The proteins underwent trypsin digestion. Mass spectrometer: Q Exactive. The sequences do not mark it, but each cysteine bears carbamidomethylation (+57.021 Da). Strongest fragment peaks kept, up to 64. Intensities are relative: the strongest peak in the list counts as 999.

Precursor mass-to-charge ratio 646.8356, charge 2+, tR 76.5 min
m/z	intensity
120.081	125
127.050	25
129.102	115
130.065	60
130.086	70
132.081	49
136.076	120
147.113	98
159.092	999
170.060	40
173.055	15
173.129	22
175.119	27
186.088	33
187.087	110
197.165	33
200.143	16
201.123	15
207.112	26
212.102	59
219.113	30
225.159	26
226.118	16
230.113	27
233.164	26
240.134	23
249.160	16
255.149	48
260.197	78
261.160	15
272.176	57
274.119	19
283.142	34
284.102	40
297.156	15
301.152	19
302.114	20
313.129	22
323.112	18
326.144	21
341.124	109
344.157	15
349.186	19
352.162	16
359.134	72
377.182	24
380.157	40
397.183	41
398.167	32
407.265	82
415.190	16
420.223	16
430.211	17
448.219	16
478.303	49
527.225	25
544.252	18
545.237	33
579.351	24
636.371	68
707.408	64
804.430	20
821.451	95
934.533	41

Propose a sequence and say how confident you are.
GDWLNAGTAFLK 0.99

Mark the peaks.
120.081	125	immonium F
127.050	25	unassigned
129.102	115	y1-H2O
130.065	60	unassigned
130.086	70	y1-NH3
132.081	49	unassigned
136.076	120	unassigned
147.113	98	y1
159.092	999	immonium W
170.060	40	unassigned
173.055	15	b2
173.129	22	unassigned
175.119	27	unassigned
186.088	33	NA internal
187.087	110	unassigned
197.165	33	unassigned
200.143	16	unassigned
201.123	15	unassigned
207.112	26	unassigned
212.102	59	AGT-H2O internal
219.113	30	AF internal
225.159	26	unassigned
226.118	16	unassigned
230.113	27	AGT internal
233.164	26	FL-CO internal
240.134	23	unassigned
249.160	16	unassigned
255.149	48	unassigned
260.197	78	y2
261.160	15	FL internal
272.176	57	unassigned
274.119	19	DW-CO internal
283.142	34	unassigned
284.102	40	unassigned
297.156	15	unassigned
301.152	19	AGTA internal
302.114	20	DW internal
313.129	22	unassigned
323.112	18	unassigned
326.144	21	unassigned
341.124	109	b3-H2O
344.157	15	NAGT internal
349.186	19	unassigned
352.162	16	unassigned
359.134	72	b3
377.182	24	GTAF internal
380.157	40	unassigned
397.183	41	unassigned
398.167	32	unassigned
407.265	82	y3
415.190	16	unassigned
420.223	16	unassigned
430.211	17	unassigned
448.219	16	unassigned
478.303	49	y4
527.225	25	unassigned
544.252	18	unassigned
545.237	33	unassigned
579.351	24	y5
636.371	68	y6
707.408	64	y7
804.430	20	y8-NH3
821.451	95	y8
934.533	41	y9

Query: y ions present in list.
y1, y2, y3, y4, y5, y6, y7, y8 and y9.

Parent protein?
Lipoprotein, putative (TDE_0993, Q73P07), residues 336 to 347.